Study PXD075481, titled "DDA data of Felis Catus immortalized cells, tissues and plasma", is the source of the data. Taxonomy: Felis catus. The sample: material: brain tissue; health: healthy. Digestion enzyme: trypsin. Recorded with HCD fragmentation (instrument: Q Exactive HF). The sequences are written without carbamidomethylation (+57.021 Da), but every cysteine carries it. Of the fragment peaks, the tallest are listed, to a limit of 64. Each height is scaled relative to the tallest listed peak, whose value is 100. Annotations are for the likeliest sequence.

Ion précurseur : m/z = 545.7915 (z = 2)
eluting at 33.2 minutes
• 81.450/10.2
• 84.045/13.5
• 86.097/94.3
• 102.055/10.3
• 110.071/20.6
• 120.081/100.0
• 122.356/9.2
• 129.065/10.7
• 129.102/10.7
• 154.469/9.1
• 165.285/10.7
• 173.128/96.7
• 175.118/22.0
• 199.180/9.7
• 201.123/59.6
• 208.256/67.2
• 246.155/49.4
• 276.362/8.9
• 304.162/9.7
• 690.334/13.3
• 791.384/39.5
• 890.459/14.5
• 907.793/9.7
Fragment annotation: 84.045 is imm(E-18); 86.097 is imm(L/I); 102.055 is imm(E); 173.128 is a2; 175.118 is y1; 201.123 is b2; 246.155 is y2; 690.334 is y6; 791.384 is y7; 890.459 is y8
Possible peptides: {"SLVTVETDAR": 0.99}
Elemental formula: C45H79N13O18 | Intensity explained: 59% | Bond coverage: 5 of 9 | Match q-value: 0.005 | Neutral mass: 1089.568 Da | Order taken from the database: S1-L2, V5-D8